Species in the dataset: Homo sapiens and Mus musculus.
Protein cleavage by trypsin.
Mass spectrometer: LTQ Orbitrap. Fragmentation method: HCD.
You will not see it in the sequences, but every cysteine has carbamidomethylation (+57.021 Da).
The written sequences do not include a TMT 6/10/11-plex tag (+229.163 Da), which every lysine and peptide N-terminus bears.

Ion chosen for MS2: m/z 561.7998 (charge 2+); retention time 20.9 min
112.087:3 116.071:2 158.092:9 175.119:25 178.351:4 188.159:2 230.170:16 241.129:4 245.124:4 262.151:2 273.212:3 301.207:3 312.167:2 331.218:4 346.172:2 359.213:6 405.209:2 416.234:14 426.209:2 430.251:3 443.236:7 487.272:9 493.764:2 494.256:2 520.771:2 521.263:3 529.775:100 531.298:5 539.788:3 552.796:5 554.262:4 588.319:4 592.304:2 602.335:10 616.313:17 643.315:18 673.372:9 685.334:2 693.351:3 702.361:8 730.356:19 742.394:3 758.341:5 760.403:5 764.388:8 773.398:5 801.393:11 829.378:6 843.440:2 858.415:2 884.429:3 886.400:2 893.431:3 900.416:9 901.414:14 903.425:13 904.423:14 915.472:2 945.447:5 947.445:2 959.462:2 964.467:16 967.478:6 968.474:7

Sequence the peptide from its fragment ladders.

The uncharged mass of the precursor at m/z 561.7998 (2+) is 1121.585 Da.

y-ion series, C-terminus onward, starting at 19.018 (water plus a proton):
y1 175.119: +156.101 = R
y2 262.151: +87.032 = S
y ion 521.263: +259.112 = a gap that may be C(+57.02) + V, or M + Q (this step gives no order)
y ion 693.351: +172.088 = a gap that may be A + T (this step gives no order)
y ion 764.388: +71.037 = A
What is left from the last y ion to MH+: 358.20 = E with the terminal +229.16

b ions read from the N-terminal end; the starting point is a proton (1.007):
b1 359.213: +358.206 = E with the terminal +229.16
b2 430.251: +71.038 = A
b4 602.335: +172.084 = a gap that may be A + T (this step gives no order)
b5 673.372: +71.037 = A
b6 760.403: +87.031 = S
Subtracting water and the last b ion from MH+: 344.18 = a gap that this step does not resolve

The complement of y 262.151 lies 101.05 from b 760.403: T

From these steps alone: EA<172.084>ASTSR.

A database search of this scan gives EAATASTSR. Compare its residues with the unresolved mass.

172.084 Da is AT, whose residues add up to 172.085.
Peptide mass: 1121.588 Da (calculated).

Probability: 85%
Not ruled out: EATAASTSR - 15%
Ion assignments (best match): 175.119 y1 | 262.151 y2 | 521.263 y5 | 693.351 y7 | 764.388 y8 | 359.213 b1 | 430.251 b2 | 602.335 b4 | 673.372 b5 | 760.403 b6 | 158.092 y1-NH3 | 245.124 y2-NH3 | 346.172 y3-NH3 | 742.394 b6-H2O | 843.440 b7-H2O | 331.218 a1 | 552.796 precursor-H2O^2+ | 112.087 imm(R-NH3) | 230.170 tag ion